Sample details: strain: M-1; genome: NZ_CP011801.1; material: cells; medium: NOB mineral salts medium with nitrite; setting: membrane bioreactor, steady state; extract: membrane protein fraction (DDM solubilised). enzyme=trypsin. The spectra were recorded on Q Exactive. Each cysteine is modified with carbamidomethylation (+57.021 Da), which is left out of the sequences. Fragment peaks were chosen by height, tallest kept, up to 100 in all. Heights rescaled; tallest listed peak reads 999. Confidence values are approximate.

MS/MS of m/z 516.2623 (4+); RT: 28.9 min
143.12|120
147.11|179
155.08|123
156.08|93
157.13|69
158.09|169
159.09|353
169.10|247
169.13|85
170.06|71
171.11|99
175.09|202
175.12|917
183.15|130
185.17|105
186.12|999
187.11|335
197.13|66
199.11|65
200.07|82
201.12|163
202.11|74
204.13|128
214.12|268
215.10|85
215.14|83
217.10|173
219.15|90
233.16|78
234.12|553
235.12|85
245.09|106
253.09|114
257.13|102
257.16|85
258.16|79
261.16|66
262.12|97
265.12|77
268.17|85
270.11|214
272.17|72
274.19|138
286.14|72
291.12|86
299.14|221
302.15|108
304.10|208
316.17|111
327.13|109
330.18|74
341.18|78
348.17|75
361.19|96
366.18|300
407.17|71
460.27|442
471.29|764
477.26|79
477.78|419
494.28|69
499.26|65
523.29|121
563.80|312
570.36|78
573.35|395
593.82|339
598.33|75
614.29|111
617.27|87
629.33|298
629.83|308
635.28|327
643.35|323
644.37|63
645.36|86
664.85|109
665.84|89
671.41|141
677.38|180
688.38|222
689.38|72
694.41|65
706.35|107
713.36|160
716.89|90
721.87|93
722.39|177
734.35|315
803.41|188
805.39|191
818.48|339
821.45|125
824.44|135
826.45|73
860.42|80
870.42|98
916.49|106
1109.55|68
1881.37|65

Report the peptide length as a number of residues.
The peptide is 18 residues long.

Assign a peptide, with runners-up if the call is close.
LDHPGDVAMGDLFTVYRR
Confidence: almost certain, 99%
Could also be: none close

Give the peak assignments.
175.12,y1
494.28,y3
694.41,y5
477.78,y7++
563.80,y9++
629.33,y10++
664.85,y11++
366.18,b3
635.28,b6
734.35,b7
805.39,b8
158.09,y1-NH3
477.26,y3-NH3
677.38,y5-NH3
824.44,y6-NH3
348.17,b3-H2O
617.27,b6-H2O
201.12,a2
706.35,a7
270.11,internal-PGD
286.14,internal-DVA
302.15,internal-VAM
304.10,internal-MGD
407.17,internal-DHPG
629.83,y10++ M+1

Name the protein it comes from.
OmpA-like domain-containing protein (NITMOv2_0169, A0A0K2G6X2), residues 81 to 98.